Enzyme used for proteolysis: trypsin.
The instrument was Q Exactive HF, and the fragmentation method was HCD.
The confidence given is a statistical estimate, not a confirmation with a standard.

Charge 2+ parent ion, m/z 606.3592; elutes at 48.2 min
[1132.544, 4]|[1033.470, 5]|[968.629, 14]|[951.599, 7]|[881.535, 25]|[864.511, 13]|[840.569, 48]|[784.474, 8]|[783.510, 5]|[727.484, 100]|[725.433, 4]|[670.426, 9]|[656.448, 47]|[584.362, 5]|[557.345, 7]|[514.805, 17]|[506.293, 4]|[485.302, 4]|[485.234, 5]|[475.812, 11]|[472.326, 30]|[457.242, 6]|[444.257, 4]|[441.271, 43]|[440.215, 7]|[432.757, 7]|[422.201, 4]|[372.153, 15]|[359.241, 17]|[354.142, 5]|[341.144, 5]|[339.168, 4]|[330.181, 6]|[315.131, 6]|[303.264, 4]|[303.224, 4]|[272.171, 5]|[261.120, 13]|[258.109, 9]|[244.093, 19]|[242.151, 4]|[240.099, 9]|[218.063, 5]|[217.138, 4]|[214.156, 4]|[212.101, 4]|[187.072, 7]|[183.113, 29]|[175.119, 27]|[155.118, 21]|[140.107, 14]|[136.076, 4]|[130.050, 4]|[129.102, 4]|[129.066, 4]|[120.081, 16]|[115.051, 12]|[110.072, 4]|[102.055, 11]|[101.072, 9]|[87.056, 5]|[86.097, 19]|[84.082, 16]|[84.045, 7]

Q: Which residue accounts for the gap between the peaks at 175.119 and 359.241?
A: The spacing comes out at 184.122. That corresponds to lysine (K) with propionylation, residue mass 184.121.

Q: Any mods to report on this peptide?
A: Yes, namely propionylation on K7 and propionylation on K9.

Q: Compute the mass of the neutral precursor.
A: With 1.00728 as the proton mass, (m/z − 1.00728) × 2 = 1210.704 Da.

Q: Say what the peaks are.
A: 84.045 imm(E-H2O) | 86.097 imm(L/I) | 87.056 a2 | 101.072 imm(Q) | 102.055 imm(E) | 115.051 b2 | 175.119 y1 | 187.072 internal GE | 214.156 internal QL-CO | 240.099 internal EQ-H2O | 242.151 internal QL | 244.093 b3 | 258.109 internal EQ | 315.131 internal GEQ | 354.142 b4-H2O | 359.241 y2 | 372.153 b4 | 457.242 a5 | 472.326 y3 | 485.234 b5 | 656.448 y4 | 727.484 y5 | 840.569 y6 | 951.599 y7-NH3 | 968.629 y7

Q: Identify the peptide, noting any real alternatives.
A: GGEQLAK(+56.03)LK(+56.03)R
Certainty: strong

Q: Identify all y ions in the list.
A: y1, y2, y3, y4, y5, y6 and y7.

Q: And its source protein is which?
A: V-type proton ATPase subunit D (ATP6V1D, Q9Y5K8), residues 127 to 136.